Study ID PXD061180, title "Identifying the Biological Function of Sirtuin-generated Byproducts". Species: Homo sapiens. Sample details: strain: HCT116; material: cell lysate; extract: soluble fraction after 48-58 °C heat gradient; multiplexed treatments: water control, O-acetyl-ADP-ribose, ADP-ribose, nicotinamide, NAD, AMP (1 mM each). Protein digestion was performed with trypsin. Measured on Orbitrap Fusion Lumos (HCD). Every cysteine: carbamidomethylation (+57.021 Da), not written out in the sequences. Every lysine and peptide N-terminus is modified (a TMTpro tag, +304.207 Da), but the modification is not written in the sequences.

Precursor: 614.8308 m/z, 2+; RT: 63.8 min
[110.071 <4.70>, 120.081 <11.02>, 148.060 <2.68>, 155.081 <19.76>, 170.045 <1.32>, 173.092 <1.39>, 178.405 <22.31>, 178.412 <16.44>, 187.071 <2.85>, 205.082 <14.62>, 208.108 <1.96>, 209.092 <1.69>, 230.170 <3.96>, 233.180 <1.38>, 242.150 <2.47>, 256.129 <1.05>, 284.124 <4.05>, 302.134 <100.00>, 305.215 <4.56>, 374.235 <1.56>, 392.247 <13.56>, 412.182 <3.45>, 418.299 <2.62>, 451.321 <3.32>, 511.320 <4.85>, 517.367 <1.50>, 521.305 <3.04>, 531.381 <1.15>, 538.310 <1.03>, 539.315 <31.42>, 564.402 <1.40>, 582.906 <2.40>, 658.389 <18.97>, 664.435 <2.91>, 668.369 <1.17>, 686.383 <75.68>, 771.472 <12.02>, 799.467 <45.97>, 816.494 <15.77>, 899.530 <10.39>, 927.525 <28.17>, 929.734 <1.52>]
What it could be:
  SFFLQPGE: 0.99
Elemental formula: C52[13C]7H86N10[15N]2O16; Theoretical neutral mass: 1227.6460 Da; Precursor error: +0.8 ppm; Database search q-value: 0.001; Protein's organism: Homo sapiens; Cleavage: one end was not made by the enzyme; Order not fixed by the main ion series: none
Marked peaks: 120.081 is imm F, 148.060 is y1, 155.081 is PG internal, 187.071 is y2-H2O, 205.082 is y2, 242.150 is LQ internal, 284.124 is y3-H2O, 302.134 is y3, 305.215 is whole tag, 392.247 is b1, 412.182 is y4-H2O, 511.320 is a2, 521.305 is b2-H2O, 539.315 is b2, 658.389 is a3, 668.369 is b3-H2O, 686.383 is b3, 771.472 is a4, 799.467 is b4, 899.530 is a5, 927.525 is b5